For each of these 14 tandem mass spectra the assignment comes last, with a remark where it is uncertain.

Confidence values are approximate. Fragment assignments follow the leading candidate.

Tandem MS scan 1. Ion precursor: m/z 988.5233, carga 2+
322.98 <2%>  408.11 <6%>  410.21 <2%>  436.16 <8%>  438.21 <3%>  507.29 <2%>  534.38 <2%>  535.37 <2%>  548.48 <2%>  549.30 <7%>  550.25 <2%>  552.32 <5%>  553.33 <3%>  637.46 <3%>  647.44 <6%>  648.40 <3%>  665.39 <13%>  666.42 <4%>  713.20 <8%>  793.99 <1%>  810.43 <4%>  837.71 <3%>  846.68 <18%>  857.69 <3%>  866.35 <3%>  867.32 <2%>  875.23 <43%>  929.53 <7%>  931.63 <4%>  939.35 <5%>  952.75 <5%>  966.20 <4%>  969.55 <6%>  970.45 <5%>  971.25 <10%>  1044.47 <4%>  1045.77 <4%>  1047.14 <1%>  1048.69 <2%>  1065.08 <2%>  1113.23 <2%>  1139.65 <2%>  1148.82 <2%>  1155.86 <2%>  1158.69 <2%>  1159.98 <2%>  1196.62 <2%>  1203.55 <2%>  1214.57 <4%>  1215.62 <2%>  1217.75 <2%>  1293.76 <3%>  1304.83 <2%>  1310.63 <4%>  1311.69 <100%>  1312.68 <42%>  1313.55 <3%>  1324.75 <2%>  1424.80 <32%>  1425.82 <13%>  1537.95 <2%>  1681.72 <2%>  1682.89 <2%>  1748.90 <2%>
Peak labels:
m/z 929.53: y9
m/z 1044.47: y10
m/z 1214.57: y12
m/z 1311.69: y13
m/z 1424.80: y14
m/z 846.68: y17++
m/z 1748.90: y18
m/z 875.23: y18++
m/z 552.32: b6
m/z 665.39: b7
m/z 1196.62: y12-H2O
m/z 1293.76: y13-H2O
m/z 534.38: b6-H2O
m/z 647.44: b7-H2O
m/z 637.46: a7
m/z 666.42: b7 13C
m/z 1215.62: y12 13C
m/z 1312.68: y13 13C
m/z 1425.82: y14 13C
Rank 1: VQGPGILPGLDSESASSSIR[+6.0201] (confidence 0.99)

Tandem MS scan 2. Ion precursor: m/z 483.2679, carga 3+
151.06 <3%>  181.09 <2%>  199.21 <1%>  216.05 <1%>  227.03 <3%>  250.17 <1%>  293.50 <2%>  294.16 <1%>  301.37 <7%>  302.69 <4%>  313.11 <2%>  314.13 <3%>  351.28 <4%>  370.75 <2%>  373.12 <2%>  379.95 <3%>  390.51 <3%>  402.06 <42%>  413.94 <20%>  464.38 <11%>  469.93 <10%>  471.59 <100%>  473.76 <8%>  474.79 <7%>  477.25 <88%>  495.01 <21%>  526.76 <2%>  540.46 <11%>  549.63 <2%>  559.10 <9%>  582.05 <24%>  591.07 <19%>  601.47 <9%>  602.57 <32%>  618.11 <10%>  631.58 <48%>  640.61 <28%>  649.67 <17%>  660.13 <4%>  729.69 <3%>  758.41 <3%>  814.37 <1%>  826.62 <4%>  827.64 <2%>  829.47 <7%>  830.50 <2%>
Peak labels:
m/z 151.06: y1
m/z 351.28: y3
m/z 464.38: y4
m/z 601.47: y5
m/z 301.37: y5++
m/z 729.69: y7
m/z 826.62: y8
m/z 413.94: y8++
m/z 495.01: y9++
m/z 559.10: y10++
m/z 373.12: y10+++
m/z 602.57: y11++
m/z 402.06: y11+++
m/z 660.13: y12++
m/z 649.67: b12++
m/z 227.03: b2-H2O
m/z 314.13: b3-H2O
m/z 758.41: b7-H2O
m/z 829.47: b8-H2O
m/z 540.46: b10-H2O++
m/z 591.07: b11-H2O++
m/z 640.61: b12-H2O++
m/z 477.25: precursor-H2O+++
m/z 827.64: y8 13C
m/z 830.50: b8-H2O 13C
Rank 1: EDSQR[+6.0201]PGAHLTVK[+4.0251] (confidence 0.99)

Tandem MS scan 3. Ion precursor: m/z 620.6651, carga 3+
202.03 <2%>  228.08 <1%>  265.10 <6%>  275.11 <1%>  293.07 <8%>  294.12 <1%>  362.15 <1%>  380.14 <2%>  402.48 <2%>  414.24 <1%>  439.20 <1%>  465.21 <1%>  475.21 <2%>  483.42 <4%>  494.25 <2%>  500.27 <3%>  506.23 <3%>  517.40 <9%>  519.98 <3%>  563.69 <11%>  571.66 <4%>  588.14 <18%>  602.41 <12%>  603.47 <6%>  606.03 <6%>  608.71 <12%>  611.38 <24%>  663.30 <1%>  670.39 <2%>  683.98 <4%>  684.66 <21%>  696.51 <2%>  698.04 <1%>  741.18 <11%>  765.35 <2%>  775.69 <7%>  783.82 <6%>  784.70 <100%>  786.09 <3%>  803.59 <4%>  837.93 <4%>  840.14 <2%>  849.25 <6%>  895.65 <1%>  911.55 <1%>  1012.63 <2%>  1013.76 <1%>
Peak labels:
m/z 483.42: y8++
m/z 563.69: y9++
m/z 684.66: y11++
m/z 741.18: y12++
m/z 784.70: y13++
m/z 849.25: y14++
m/z 293.07: b2
m/z 380.14: b3
m/z 683.98: b11++
m/z 517.40: y13-H2O+++
m/z 265.10: a2
Rank 1: YESLELC[+57.0215]R[+6.0201]PVLQQGR[+6.0201] (confidence 0.99)

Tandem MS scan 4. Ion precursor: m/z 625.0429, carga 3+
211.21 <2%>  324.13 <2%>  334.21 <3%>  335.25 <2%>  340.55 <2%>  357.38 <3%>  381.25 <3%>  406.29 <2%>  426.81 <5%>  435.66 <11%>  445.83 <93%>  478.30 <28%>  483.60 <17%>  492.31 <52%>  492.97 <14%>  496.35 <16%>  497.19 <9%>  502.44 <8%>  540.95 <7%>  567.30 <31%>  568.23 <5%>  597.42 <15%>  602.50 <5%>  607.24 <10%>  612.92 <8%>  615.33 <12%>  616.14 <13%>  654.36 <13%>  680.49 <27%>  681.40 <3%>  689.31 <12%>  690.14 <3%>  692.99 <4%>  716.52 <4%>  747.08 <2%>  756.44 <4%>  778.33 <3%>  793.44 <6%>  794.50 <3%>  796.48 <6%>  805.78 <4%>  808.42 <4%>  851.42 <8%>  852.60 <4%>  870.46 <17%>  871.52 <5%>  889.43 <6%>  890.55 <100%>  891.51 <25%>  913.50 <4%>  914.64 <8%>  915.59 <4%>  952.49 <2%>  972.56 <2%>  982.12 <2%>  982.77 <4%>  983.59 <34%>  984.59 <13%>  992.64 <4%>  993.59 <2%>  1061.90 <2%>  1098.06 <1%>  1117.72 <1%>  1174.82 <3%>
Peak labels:
m/z 381.25: y3
m/z 496.35: y4
m/z 567.30: y5
m/z 680.49: y6
m/z 793.44: y7
m/z 890.55: y8
m/z 445.83: y8++
m/z 502.44: y9++
m/z 1117.72: y10
m/z 616.14: y11++
m/z 692.99: y13++
m/z 756.44: b8
m/z 870.46: b9
m/z 435.66: b9++
m/z 983.59: b10
m/z 492.31: b10++
m/z 540.95: b11++
m/z 597.42: b12++
m/z 654.36: b13++
m/z 689.31: b14++
m/z 747.08: b15++
m/z 796.48: b16++
m/z 478.30: y4-H2O
m/z 426.81: b9-H2O++
m/z 615.33: a7
m/z 483.60: b10-H2O++ or b10-NH3++
m/z 568.23: y5 13C
m/z 681.40: y6 13C
m/z 794.50: y7 13C
m/z 871.52: b9 13C
m/z 891.51: y8 13C
m/z 984.59: b10 13C
Rank 1: K[+4.0251]EGGLGPLNIPLLADVTR[+6.0201] (confidence 0.99)

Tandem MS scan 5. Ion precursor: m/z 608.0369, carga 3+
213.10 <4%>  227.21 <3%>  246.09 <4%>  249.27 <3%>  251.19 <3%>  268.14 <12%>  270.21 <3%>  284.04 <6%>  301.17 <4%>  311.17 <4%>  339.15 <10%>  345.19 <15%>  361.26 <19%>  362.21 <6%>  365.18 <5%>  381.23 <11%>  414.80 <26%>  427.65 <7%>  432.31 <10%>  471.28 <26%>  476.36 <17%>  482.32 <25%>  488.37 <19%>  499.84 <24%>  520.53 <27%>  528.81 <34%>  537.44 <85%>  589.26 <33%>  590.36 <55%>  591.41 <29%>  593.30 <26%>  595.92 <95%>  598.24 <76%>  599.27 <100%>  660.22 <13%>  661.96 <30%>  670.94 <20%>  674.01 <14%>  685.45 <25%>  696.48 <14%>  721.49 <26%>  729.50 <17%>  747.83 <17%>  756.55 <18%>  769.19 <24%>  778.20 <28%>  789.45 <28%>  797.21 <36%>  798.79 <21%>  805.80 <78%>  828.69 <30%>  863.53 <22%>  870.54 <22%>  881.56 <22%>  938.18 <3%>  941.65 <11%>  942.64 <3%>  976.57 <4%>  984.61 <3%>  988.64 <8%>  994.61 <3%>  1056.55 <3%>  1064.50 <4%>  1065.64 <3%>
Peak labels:
m/z 268.14: y2
m/z 381.23: y3
m/z 482.32: y4
m/z 696.48: y6
m/z 881.56: y8
m/z 994.61: y9
m/z 729.50: b7
m/z 365.18: b7++
m/z 828.69: b8
m/z 414.80: b8++
m/z 941.65: b9
m/z 471.28: b9++
m/z 499.84: b10++
m/z 670.94: b13++
m/z 721.49: b14++
m/z 778.20: b15++
m/z 976.57: y9-H2O
m/z 769.19: b15-H2O++
m/z 345.19: a3
m/z 942.64: b9 13C
Rank 1: R[+6.0201]LPGAIDVIGQTITISR[+6.0201] (confidence 0.99)

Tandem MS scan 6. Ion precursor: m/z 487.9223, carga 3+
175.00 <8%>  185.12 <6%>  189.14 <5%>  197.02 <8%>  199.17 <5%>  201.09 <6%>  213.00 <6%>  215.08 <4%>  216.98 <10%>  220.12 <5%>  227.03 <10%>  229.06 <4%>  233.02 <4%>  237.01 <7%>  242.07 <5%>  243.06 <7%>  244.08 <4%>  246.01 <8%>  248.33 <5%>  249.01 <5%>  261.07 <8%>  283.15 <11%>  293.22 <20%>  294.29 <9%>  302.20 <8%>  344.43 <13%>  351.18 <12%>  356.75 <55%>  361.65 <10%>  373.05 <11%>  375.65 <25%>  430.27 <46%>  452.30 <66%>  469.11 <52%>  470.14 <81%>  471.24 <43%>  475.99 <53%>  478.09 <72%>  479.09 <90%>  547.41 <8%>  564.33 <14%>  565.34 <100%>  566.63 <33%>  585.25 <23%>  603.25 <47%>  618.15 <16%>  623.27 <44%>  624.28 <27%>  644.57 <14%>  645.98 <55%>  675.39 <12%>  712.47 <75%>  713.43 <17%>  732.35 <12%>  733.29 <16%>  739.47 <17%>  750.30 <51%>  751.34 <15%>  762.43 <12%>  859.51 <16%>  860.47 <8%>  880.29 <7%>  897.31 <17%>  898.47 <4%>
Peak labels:
m/z 351.18: y3
m/z 452.30: y4
m/z 565.34: y5
m/z 283.15: y5++
m/z 712.47: y6
m/z 356.75: y6++
m/z 859.51: y7
m/z 430.27: y7++
m/z 566.63: y10++
m/z 623.27: y11++
m/z 216.98: b2
m/z 603.25: b6
m/z 302.20: b6++
m/z 750.30: b7
m/z 375.65: b7++
m/z 897.31: b8
m/z 585.25: b6-H2O
m/z 293.22: b6-H2O++
m/z 733.29: b7-NH3
m/z 880.29: b8-NH3
m/z 189.14: a2
m/z 713.43: y6 13C
m/z 751.34: b7 13C
m/z 860.47: y7 13C
m/z 898.47: b8 13C
Rank 1: DTNGSQFFITTVK[+4.0251] (confidence 0.99)

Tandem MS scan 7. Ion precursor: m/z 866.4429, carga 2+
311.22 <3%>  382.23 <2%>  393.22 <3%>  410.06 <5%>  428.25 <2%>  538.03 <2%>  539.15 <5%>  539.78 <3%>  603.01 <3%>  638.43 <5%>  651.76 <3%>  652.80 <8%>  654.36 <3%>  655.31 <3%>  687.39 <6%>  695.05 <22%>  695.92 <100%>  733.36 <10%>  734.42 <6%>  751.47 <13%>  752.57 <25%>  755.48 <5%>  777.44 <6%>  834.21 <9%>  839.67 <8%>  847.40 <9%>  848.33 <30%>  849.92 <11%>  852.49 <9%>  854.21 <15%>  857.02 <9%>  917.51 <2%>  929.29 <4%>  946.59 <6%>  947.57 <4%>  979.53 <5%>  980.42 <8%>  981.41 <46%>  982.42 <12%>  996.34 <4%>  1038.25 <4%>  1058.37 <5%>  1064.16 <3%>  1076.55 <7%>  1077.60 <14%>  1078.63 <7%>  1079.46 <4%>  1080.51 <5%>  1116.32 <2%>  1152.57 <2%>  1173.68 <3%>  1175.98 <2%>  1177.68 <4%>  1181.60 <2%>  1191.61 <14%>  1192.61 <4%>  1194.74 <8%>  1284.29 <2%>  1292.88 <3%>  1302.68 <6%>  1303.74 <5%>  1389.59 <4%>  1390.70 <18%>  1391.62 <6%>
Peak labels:
m/z 755.48: y6
m/z 981.41: y8
m/z 1080.51: y9
m/z 1194.74: y10
m/z 1390.70: y12
m/z 695.92: y12++
m/z 752.57: y13++
m/z 751.47: b7
m/z 848.33: b8
m/z 1177.68: y10-NH3
m/z 733.36: b7-H2O
m/z 982.42: y8 13C
m/z 1391.62: y12 13C
Rank 1: EVIPVNVPEAQEEM[+15.9949]K[+4.0251] (confidence 0.98)

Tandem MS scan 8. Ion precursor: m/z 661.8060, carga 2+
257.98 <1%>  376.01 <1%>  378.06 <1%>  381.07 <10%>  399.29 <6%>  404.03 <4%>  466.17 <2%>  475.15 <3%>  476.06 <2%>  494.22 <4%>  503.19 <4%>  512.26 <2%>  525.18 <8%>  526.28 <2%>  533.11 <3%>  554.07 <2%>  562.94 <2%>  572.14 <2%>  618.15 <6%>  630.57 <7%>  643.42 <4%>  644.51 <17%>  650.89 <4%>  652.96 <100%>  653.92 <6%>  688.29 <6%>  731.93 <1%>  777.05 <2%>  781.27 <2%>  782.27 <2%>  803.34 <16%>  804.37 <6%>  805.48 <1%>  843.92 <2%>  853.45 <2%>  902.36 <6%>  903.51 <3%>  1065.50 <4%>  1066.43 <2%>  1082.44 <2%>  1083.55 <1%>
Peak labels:
m/z 525.18: y5
m/z 688.29: y6
m/z 803.34: y7
m/z 902.36: y8
m/z 1065.50: y9
m/z 533.11: y9++
m/z 404.03: b3-NH3
m/z 503.19: b4-NH3
m/z 618.15: b5-NH3
m/z 652.96: precursor-H2O++
m/z 526.28: y5 13C
m/z 804.37: y7 13C
m/z 903.51: y8 13C
m/z 1066.43: y9 13C
Rank 1: QEYVDYSESAK[+4.0251] (confidence 0.99)

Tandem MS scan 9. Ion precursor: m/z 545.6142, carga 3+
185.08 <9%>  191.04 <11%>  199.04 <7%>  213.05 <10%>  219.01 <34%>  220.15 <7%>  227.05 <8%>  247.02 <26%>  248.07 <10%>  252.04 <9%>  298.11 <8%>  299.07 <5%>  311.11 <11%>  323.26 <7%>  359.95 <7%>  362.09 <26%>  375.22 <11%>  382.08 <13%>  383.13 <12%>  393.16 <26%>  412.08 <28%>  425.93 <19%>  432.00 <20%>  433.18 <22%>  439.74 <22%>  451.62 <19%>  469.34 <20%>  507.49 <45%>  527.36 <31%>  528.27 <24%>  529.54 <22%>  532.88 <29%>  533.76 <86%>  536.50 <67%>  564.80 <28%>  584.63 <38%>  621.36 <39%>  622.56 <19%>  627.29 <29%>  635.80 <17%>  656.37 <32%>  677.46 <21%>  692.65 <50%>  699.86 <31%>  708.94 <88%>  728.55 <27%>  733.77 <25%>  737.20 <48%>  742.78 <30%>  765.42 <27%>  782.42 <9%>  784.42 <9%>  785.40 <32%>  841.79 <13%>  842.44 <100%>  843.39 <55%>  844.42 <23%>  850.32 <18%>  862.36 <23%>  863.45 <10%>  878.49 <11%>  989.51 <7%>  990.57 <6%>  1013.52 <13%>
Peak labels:
m/z 252.04: y2
m/z 785.40: y7
m/z 393.16: y7++
m/z 627.29: y11++
m/z 708.94: y12++
m/z 782.42: y13++
m/z 219.01: b2
m/z 382.08: b3
m/z 737.20: b6
m/z 850.32: b7
m/z 425.93: b7++
m/z 469.34: b8++
m/z 635.80: b11++
m/z 692.65: b12++
m/z 742.78: b13++
m/z 191.04: a2
Rank 1: AFYPEEISSM[+15.9949]VLTK[+4.0251] (confidence 0.80)

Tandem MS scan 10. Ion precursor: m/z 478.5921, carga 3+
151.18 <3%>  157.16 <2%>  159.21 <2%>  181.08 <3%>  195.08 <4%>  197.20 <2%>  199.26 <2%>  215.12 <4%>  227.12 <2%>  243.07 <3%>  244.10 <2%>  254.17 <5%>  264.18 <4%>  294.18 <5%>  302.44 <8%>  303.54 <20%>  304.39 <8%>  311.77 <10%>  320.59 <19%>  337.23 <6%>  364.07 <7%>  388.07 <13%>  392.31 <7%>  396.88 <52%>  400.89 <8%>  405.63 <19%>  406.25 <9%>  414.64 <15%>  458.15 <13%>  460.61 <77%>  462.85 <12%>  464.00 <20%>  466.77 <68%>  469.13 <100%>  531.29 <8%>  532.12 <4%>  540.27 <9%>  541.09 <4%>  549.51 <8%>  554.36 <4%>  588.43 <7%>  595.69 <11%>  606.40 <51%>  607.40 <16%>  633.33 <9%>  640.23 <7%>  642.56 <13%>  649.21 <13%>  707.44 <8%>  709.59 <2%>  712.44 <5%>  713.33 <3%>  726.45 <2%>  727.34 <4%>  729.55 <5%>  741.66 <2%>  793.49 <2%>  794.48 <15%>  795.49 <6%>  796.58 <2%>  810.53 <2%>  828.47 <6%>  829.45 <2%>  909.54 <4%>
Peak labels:
m/z 151.18: y1
m/z 337.23: y2
m/z 606.40: y5
m/z 707.44: y6
m/z 794.48: y7
m/z 909.54: y8
m/z 554.36: y10++
m/z 649.21: y12++
m/z 195.08: b2
m/z 320.59: b6++
m/z 727.34: b7
m/z 828.47: b8
m/z 414.64: b8++
m/z 549.51: b11++
m/z 642.56: b12++
m/z 588.43: y5-H2O
m/z 311.77: b6-H2O++
m/z 405.63: b8-H2O++
m/z 540.27: b11-H2O++
m/z 633.33: b12-H2O++
m/z 159.21: immonium W
m/z 607.40: y5 13C
m/z 795.49: y7 13C
m/z 829.45: b8 13C
Rank 1: HGK[+4.0251]PTDSTPATWK[+4.0251] (confidence 0.99)

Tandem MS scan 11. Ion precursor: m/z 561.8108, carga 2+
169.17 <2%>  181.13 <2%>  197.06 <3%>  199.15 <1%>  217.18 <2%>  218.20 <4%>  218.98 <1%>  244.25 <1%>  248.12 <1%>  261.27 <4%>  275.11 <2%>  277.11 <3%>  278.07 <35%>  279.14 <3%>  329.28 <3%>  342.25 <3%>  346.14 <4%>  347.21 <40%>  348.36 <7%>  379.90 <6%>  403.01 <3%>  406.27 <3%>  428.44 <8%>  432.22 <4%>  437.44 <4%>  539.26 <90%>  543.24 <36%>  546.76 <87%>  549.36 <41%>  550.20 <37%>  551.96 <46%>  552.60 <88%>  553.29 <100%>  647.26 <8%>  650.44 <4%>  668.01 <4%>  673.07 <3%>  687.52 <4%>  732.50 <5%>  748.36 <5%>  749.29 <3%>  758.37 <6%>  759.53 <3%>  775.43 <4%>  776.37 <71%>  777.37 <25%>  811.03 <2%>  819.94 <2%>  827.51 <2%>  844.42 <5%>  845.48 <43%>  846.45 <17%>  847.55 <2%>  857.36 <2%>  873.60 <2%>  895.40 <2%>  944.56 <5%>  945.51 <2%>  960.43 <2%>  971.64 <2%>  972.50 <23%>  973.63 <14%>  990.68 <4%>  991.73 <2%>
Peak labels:
m/z 346.14: y6++
m/z 845.48: y8
m/z 960.43: y9
m/z 278.07: b2
m/z 432.22: b4
m/z 647.26: b6
m/z 776.37: b7
m/z 972.50: b9
m/z 329.28: y3-H2O
m/z 758.37: b7-H2O
m/z 428.44: b8-H2O++
m/z 944.56: a9
m/z 347.21: y3 or a3
m/z 552.60: precursor-H2O++
m/z 759.53: b7-H2O 13C
m/z 777.37: b7 13C
m/z 846.45: y8 13C
m/z 973.63: b9 13C
Rank 1: R[+6.0201]DPGNTEPVK[+4.0251] (confidence 0.99)

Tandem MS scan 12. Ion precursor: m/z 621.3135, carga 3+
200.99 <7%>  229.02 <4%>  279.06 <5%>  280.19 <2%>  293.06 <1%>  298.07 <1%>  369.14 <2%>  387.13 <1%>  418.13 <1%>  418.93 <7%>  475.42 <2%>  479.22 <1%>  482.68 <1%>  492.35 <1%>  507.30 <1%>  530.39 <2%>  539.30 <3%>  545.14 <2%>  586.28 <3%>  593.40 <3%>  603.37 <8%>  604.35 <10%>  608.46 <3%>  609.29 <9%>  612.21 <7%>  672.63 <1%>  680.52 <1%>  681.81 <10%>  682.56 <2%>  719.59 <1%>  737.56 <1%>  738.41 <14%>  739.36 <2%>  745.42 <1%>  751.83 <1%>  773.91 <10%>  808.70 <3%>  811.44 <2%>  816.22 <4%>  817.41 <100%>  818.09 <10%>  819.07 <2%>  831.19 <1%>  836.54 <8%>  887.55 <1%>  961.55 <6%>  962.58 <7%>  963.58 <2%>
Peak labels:
m/z 681.81: y12++
m/z 738.41: y13++
m/z 773.91: y14++
m/z 817.41: y15++
m/z 229.02: b2
m/z 603.37: b12++
m/z 608.46: y11-H2O++
m/z 200.99: a2
Rank 1: DISAIEEAMSASLQQHK[+4.0251] (confidence 0.90)

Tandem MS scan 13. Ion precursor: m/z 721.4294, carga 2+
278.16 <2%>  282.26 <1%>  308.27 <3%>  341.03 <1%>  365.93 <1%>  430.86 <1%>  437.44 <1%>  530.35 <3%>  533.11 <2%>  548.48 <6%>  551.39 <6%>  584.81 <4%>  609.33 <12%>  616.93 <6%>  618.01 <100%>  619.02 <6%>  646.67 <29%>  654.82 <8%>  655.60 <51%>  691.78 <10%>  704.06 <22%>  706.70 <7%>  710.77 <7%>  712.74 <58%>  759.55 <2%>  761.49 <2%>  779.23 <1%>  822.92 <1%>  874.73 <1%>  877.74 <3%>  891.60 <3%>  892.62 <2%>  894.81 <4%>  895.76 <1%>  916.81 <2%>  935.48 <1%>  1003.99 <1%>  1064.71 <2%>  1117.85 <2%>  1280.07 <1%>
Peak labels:
m/z 548.48: y5
m/z 891.60: y8
m/z 551.39: b4
m/z 894.81: b7
m/z 618.01: b10++
m/z 646.67: b11++
m/z 530.35: y5-H2O
m/z 759.55: y7-H2O
m/z 308.27: b2-NH3
m/z 877.74: b7-NH3
m/z 609.33: b10-H2O++ or b10-NH3++
m/z 712.74: precursor-H2O++
m/z 892.62: y8 13C
m/z 895.76: b7 13C
Rank 1: R[+6.0201]R[+6.0201]PENPK[+4.0251]PQDGK[+4.0251] (confidence 0.99)

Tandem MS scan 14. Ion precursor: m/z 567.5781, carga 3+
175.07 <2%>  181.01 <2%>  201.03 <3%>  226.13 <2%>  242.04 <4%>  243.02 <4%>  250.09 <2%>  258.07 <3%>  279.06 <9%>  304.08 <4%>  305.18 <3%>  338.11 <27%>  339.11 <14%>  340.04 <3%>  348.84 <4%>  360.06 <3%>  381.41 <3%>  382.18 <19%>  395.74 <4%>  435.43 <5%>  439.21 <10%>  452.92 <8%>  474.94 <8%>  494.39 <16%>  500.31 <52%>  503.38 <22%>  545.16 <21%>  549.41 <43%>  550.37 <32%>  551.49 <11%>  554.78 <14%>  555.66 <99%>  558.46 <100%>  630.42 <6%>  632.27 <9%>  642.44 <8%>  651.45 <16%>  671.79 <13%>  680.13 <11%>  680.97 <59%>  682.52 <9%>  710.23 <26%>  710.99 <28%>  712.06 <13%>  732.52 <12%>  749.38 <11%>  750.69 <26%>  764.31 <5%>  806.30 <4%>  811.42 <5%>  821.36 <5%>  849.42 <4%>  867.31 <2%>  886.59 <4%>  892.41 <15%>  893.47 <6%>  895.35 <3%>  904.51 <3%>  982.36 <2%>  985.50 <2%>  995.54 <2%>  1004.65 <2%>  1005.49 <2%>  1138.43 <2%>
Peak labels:
m/z 181.01: y1
m/z 382.18: y4
m/z 545.16: y5
m/z 632.27: y6
m/z 806.30: y8
m/z 243.02: b2
m/z 895.35: b10
m/z 982.36: b11
m/z 732.52: b16++
m/z 226.13: b2-NH3
m/z 395.74: b9-H2O++
m/z 1138.43: b13-H2O
m/z 651.45: b14-H2O++
Rank 1: NQGGYGGSSSSSSYGSGR[+6.0201] (confidence 0.90)

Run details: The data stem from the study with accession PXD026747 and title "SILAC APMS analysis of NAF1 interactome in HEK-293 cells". Biological source: Homo sapiens. The proteins underwent trypsin digestion. Instrument = LTQ Orbitrap Elite. Fragment masses are of low resolution, good to about 0.5 m/z.